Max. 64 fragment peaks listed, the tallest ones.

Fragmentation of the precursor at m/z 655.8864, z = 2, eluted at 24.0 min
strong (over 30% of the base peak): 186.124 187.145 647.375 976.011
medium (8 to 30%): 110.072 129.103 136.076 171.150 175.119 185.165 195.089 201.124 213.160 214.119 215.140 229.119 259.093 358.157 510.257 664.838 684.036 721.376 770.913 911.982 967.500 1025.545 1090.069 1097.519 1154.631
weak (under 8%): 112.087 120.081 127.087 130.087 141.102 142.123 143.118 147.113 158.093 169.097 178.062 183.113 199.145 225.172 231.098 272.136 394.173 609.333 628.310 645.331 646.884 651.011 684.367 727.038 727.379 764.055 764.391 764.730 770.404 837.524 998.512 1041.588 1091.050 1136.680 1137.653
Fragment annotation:
175.119	y1 +R
1041.588	y10
837.524	b7
158.093	y1-NH3
272.136	y2-NH3
1137.653	y11-NH3
646.884	prec-H2O²⁺
647.375	prec-NH3²⁺
112.087	immonium R-NH3
Candidate peptides: {"RLVQQLVGGANR": "highly likely"}
Modified residues: none
Molecular formula: C55H99N21O16
Precursor error: +0.3 ppm
Precursor neutral mass: 1309.758 Da

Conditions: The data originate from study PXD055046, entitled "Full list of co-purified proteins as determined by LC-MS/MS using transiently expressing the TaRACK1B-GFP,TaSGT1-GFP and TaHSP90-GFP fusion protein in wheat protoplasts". This sample is of Triticum aestivum origin. Experimental condition: material: protoplasts; genotype: transient expression of TaSGT1-GFP; treatment: bait TaSGT1-GFP; time: 16 h after transfection; extract: immunoprecipitation eluate. Proteins were cut into peptides with trypsin. Note that fragmentation was by HCD.